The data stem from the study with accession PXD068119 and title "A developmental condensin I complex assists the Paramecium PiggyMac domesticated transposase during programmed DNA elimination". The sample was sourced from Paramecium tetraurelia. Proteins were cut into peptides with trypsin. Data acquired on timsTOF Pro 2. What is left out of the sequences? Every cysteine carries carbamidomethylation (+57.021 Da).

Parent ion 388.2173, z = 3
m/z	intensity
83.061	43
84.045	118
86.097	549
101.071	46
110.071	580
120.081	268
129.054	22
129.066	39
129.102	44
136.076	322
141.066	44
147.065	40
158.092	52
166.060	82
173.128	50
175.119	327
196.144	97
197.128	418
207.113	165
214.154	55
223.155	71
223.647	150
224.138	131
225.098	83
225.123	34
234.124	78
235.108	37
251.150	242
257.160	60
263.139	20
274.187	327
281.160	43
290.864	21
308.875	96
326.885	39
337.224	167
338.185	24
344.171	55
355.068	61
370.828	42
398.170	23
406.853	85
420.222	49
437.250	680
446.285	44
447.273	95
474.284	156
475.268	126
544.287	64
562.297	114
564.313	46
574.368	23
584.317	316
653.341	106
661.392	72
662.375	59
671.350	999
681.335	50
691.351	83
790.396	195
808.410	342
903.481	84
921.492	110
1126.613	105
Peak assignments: [(175.119, "y1 +R"), (274.187, "y2 +V"), (437.250, "y3 +Y"), (584.317, "y4 +F"), (671.350, "y5 +S"), (808.410, "y6 +H"), (921.492, "y7 +L"), (158.092, "y1-NH3"), (257.160, "y2-NH3"), (420.222, "y3-NH3"), (653.341, "y5-H2O"), (790.396, "y6-H2O"), (903.481, "y7-H2O"), (224.138, "b2-H2O"), (225.123, "b2-NH3"), (337.224, "b3-H2O"), (474.284, "b4-H2O"), (475.268, "b4-NH3"), (562.297, "b5-NH3"), (281.160, "b5-H2O²⁺"), (101.071, "a1"), (214.154, "a2"), (207.113, "int(SF-CO)"), (223.155, "int(LH-CO)"), (225.098, "int(HS)"), (235.108, "int(SF)"), (251.150, "int(LH)"), (263.139, "int(YV)"), (338.185, "int(LHS)"), (398.170, "int(SFY)"), (84.045, "immonium Q-NH3"), (86.097, "immonium L/I"), (110.071, "immonium H"), (120.081, "immonium F"), (136.076, "immonium Y")]
Sequence: QLLHSFYVR (99%)
Modified residues: none
Elemental formula: C55H83N15O13
Monoisotopic mass: 1161.6295 Da
Mass error: +0.5 ppm
Bond coverage: 7 of 8
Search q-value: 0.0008
Organism: Paramecium tetraurelia
Neutral mass: 1161.630 Da
Order not shown by the fragments: Q1-L2